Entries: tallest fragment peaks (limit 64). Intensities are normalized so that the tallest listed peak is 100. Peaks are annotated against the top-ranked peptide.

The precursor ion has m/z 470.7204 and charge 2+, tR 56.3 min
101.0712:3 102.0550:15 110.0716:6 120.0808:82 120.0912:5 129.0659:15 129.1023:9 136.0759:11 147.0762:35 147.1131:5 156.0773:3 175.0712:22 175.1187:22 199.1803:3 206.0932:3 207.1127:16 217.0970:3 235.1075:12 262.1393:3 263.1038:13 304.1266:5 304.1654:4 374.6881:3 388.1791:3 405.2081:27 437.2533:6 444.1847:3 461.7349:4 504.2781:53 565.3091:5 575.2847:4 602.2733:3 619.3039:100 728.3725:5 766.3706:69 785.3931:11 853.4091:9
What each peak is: y5 619.3039; imm. F 120.0808; y6 766.3706; y4 504.2781; a2 147.0762; y3 405.2081; y1 175.1187; b2 175.0712; int. SF-CO 207.1127; imm. E 102.0550; int. FD 263.1038; int. SF 235.1075; y7 853.4091; b3-H2O 304.1266; y2 304.1654; int. SF-H2O 217.0970; y5-NH3 602.2733; y3-NH3 388.1791; y6-H2O++ 374.6881
Top candidate: SSFDVTER
Estimated probability: 0.99
Competing matches: -
Modifications: none
Formula: C39H61N11O16
Intensity explained: 83%
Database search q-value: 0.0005
Protein: Respiratory supercomplex factor 1, mitochondrial (RCF1, Q03713)
Species: Saccharomyces cerevisiae
Observed mass: 939.426 Da
Peptide ends: one end was not made by the enzyme

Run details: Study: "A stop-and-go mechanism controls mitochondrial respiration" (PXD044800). The specimen is from Saccharomyces cerevisiae. The sample: material: mitochondria. Digestion was done with trypsin. Measurements were performed with Orbitrap Exploris 480 as the instrument.